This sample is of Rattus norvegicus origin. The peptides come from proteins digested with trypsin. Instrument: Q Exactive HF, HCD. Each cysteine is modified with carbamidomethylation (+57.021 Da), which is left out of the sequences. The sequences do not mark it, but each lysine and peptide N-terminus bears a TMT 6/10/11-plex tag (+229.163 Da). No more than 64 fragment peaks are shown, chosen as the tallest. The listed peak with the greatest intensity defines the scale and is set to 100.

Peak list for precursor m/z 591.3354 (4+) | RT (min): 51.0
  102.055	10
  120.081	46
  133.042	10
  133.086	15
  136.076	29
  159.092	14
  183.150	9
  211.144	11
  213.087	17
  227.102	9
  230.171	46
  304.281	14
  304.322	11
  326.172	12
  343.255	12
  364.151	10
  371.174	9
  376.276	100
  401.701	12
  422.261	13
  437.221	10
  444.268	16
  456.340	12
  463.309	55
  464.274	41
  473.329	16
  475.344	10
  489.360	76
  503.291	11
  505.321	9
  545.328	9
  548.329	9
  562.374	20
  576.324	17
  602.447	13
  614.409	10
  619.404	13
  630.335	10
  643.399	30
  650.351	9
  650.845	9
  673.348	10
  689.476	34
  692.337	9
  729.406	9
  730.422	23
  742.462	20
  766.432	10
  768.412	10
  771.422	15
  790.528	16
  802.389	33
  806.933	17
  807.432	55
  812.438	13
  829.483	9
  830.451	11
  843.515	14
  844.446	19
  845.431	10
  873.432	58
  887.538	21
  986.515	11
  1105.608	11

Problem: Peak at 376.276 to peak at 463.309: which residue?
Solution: For a gap of 87.033, the match is serine (S), with residue mass 87.032.

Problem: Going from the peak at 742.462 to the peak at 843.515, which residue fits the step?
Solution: The two peaks differ by 101.053; this matches threonine (T), residue mass 101.048.

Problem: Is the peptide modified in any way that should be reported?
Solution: The answer is no.

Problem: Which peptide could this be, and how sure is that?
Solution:
#1 ITAAGVTFDPLCPDLVSK: 99%

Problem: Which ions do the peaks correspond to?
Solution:
m/z 376.276: y1
m/z 463.309: y2
m/z 230.171: cleaved tag
m/z 120.081: immonium F
m/z 643.399: b5
m/z 887.538: y6
m/z 742.462: b6
m/z 562.374: y3
m/z 444.268: y6^2
m/z 843.515: b7
m/z 343.255: b1
m/z 326.172: int DPL
m/z 1105.608: b9
m/z 364.151: int TFD
m/z 133.042: immonium C(cam)
m/z 371.174: int PLC
Another precursor seems to contribute: GVDEVTIVNILTNR, charge 3, m/z 591.34; its peaks: y4 503.291, y6 730.422, y7 829.483, b6 830.451